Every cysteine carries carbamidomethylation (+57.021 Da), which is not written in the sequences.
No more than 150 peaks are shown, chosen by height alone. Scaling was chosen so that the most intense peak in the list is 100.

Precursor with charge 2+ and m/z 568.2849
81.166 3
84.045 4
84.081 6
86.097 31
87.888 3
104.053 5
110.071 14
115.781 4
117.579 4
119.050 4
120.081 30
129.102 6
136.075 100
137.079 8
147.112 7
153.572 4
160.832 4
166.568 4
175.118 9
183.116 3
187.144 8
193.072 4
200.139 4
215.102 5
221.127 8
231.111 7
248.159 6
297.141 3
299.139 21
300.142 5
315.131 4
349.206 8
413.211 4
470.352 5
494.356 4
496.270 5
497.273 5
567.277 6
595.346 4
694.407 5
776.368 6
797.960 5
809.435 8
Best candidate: YYDVVFTTK (very strong, 99%)
Share of listed intensity explained: 57%
Bond coverage: 7 of 8
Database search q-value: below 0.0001
Protein match: Spore protein YkvP/CgeB glycosyl transferase-like domain-containing protein (NITMOv2_3504, A0A0K2GG22)
Residues: 131-139
Order taken from the database: none
Fragment annotation:
- immonium K-NH3, 84.081
- immonium F, 120.081
- y1-H2O, 129.102
- immonium Y, 136.075
- immonium Y 13C, 137.079
- y1, 147.112
- int. DV, 215.102
- y2, 248.159
- a2, 299.139
- a2 13C, 300.142
- y3, 349.206
- y4, 496.270
- y5, 595.346
- y6, 694.407
- y7, 809.435

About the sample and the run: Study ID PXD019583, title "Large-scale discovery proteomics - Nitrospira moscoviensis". Sample from Nitrospira moscoviensis. Conditions of this sample: run type: fraction series; strain: M-1; genome: NZ_CP011801.1; material: cells; medium: NOB mineral salts medium with nitrite; setting: membrane bioreactor, steady state; extract: soluble protein fraction, high pH reversed-phase fractionated; fraction: high pH fraction 8. Proteins were subjected to digestion with trypsin. Spectra from Q Exactive.